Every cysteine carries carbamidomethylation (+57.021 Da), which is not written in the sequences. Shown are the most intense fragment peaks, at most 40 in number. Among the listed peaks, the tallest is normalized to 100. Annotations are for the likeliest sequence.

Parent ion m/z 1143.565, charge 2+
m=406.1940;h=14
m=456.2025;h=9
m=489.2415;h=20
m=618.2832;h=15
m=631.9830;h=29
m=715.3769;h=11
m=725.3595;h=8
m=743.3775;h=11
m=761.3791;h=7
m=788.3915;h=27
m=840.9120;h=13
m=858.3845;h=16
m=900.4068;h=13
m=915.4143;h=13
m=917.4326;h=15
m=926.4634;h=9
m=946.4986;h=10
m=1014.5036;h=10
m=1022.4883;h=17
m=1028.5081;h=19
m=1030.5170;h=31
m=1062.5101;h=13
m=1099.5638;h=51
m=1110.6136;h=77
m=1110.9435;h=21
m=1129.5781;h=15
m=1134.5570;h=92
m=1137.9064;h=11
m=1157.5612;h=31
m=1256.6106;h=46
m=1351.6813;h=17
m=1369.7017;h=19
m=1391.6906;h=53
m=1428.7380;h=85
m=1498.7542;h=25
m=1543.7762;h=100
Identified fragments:
* 489.24 = y4
* 618.28 = y5
* 788.39 = y7
* 917.43 = y8
* 1030.52 = y9
* 1129.58 = y10
* 1428.74 = y13
* 1543.78 = y14
* 840.91 = y15++
* 1022.49 = y18++
* 406.19 = b3
* 743.38 = b6
* 858.38 = b7
* 915.41 = b8
* 1028.51 = b9
* 1157.56 = b10
* 1256.61 = b11
* 1369.70 = b12
* 1498.75 = b13
* 900.41 = y8-NH3
* 725.36 = b6-H2O
* 1351.68 = b12-H2O
* 715.38 = a6
* 1134.56 = precursor-H2O++
Assignment: ELYLSHN(deam)GIEVIEGLENNNK [0.99]
Mods: deamidation on N7
Formula: C99H156N26O36
Calculated mass: 2285.1176 Da
Bond coverage: 13 of 19

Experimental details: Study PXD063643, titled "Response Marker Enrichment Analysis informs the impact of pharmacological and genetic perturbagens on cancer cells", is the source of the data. Sample from Homo sapiens. Recorded for this sample: strain: MV4-11; material: acute myeloid leukaemia cell line cells; health: acute myeloid leukaemia; treatment: cytarabine; dose: 2 µM; time: 2 h; extract: phosphopeptide enrichment (TiO2). Protein digestion was performed with trypsin. Tandem mass spectra were obtained on Q Exactive.